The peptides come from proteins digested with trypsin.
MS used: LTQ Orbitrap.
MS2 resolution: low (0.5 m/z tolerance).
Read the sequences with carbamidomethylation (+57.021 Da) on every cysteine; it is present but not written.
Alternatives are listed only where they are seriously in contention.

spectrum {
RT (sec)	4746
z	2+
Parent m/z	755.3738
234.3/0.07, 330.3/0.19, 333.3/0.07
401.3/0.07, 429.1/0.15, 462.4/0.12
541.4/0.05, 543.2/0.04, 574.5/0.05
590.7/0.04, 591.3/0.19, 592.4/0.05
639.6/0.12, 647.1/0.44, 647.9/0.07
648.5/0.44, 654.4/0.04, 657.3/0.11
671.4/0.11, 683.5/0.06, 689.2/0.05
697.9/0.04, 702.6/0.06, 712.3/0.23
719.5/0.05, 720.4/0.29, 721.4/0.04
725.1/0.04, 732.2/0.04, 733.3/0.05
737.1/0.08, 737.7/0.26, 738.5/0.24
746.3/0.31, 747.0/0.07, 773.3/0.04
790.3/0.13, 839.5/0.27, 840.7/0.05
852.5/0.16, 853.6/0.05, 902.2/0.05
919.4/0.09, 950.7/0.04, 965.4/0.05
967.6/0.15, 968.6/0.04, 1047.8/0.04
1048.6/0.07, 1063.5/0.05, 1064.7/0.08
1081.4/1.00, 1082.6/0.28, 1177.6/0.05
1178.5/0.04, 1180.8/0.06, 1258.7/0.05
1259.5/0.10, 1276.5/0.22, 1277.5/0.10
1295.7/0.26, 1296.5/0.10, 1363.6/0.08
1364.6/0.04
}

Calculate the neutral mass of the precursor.
The calculation (m/z − 1.00728) × 2 returns 1508.733 Da.

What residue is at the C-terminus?
Lysine, K.

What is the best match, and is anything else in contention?
DVDVNQLEEEVSK(+6), probability 0.99

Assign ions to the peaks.
330.3 b3; 401.3 a4; 429.1 b4; 541.4 y9^2; 543.2 b5; 639.6 y11-H2O^2; 648.5 y11^2; 654.4 b6-NH3; 671.4 b6; 697.9 y12^2; 746.3 parent-H2O^2; 839.5 y7; 840.7 y7 isotope; 950.7 y8-NH3; 967.6 y8; 968.6 y8 isotope; 1063.5 y9-H2O; 1064.7 y9-NH3; 1081.4 y9; 1082.6 y9 isotope; 1180.8 y10; 1295.7 y11; 1296.5 y11 isotope

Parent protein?
60S ribosome subunit biogenesis protein NOP8 (NOP8, Q08287), residues 379 to 391.

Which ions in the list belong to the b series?
b3, b4, b5 and b6.

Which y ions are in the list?
y7, y8, y9, y10, y11 and y12.